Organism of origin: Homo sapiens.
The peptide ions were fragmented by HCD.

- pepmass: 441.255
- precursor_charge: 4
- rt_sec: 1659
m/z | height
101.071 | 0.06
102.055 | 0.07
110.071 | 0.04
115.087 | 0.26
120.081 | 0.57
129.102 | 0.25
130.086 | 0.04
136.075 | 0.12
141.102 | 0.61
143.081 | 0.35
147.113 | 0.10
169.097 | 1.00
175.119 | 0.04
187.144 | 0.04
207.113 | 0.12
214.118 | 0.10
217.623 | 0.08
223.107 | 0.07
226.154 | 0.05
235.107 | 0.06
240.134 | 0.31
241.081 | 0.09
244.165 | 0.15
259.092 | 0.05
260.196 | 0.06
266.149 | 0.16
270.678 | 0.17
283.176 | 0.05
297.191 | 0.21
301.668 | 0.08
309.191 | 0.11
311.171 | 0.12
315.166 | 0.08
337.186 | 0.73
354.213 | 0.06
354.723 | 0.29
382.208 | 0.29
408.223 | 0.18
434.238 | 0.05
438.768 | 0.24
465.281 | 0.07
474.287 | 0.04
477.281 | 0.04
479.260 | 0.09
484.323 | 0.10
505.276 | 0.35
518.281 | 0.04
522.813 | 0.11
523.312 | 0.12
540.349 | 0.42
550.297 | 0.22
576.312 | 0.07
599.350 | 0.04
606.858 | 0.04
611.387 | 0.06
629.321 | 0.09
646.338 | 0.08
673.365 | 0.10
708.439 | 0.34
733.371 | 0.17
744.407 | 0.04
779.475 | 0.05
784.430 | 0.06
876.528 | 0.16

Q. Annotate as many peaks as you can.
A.
337.19 internal-APAP
540.35 y5
143.08 b2
505.28 internal-PAPAPA
708.44 y7
240.13 internal-AAP
354.72 y7^2
382.21 b5
115.09 a2
129.10 y1-H2O
438.77 y9^2
550.30 b7
297.19 internal-PAK
270.68 y5^2
266.15 internal-PAP
876.53 y9
244.17 y2
311.17 b4
523.31 y11^2 iso1
522.81 y11^2
147.11 y1
214.12 b3
479.26 b6
465.28 internal-PAPAK
611.39 y6
354.21 a5
283.18 a4
226.15 y2-H2O
779.48 y8
434.24 internal-PAPAP
130.09 y1-NH3
606.86 y13^2
474.29 y10^2

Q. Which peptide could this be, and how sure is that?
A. AAAPAPAPAPAPAPAPAKPK - 99%

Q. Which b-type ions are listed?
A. b2, b3, b4, b5, b6 and b7.

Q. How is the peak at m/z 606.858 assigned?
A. The identity of the m/z 606.858 peak is y13^2: the last 13 residues (PAPAPAPAPAKPK), charge 2+.

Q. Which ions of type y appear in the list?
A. y1, y2, y5, y6, y7, y8, y9, y10, y11 and y13.